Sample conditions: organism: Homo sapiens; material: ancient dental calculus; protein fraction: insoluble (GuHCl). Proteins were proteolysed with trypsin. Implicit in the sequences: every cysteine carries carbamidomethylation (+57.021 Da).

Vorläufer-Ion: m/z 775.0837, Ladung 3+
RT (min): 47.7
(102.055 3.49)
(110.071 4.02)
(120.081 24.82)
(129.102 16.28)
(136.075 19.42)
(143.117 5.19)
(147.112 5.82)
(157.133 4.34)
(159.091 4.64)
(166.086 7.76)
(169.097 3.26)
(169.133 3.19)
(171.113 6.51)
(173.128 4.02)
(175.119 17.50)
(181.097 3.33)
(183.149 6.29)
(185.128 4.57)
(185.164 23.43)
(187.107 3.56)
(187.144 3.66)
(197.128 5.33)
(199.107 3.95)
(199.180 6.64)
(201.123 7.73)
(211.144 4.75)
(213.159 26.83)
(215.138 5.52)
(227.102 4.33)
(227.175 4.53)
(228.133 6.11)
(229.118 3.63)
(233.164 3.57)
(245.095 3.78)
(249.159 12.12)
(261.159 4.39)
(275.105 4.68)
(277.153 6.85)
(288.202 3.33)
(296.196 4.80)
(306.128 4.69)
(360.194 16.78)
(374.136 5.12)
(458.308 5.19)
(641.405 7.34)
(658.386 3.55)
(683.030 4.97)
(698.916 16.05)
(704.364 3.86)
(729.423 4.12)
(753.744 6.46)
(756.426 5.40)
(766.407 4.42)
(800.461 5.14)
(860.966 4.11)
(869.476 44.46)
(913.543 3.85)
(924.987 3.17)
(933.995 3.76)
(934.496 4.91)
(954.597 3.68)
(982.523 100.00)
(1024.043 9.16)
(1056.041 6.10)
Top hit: IVM[+15.9949]PEPEDDRVLLAAAEVLAR - secure, 99%
Modified residues: oxidation on M3; Elemental formula: C101H171N27O33S; Theoretical neutral mass: 2322.2253 Da; Intensity explained: 66%; Bonds covered: 13 of 20; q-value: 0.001; Order not shown by the fragments: I1-V2, P6-E7, R10-L12, A16-E17, V18-A20
Peak identities:
m/z 175.12: y_1
m/z 458.31: y_4
m/z 658.39: y_6
m/z 729.42: y_7
m/z 800.46: y_8
m/z 913.54: y_9
m/z 641.41: y_12²⁺
m/z 698.92: y_13²⁺
m/z 756.43: y_14²⁺
m/z 869.48: y_16²⁺
m/z 934.00: y_17²⁺
m/z 982.52: y_18²⁺
m/z 1056.04: y_19²⁺
m/z 704.36: y_19³⁺
m/z 213.16: b_2
m/z 360.19: b_3
m/z 860.97: y_16-NH3²⁺
m/z 924.99: y_17-H2O²⁺
m/z 1024.04: y_19-CH4SO²⁺
m/z 296.20: b_3-CH4SO
m/z 185.16: a_2
m/z 753.74: precursor-CH4SO³⁺
m/z 157.13: int. LA-CO
m/z 185.13: int. LA
m/z 199.11: int. PE-CO
m/z 199.18: int. LL-CO
m/z 201.12: int. EV-CO
m/z 227.10: int. PE
m/z 227.18: int. LL
m/z 229.12: int. EV
m/z 245.10: int. M[+15.9949]P
m/z 374.14: int. M[+15.9949]PE
m/z 102.06: imm E
m/z 934.50: y_17²⁺ iso1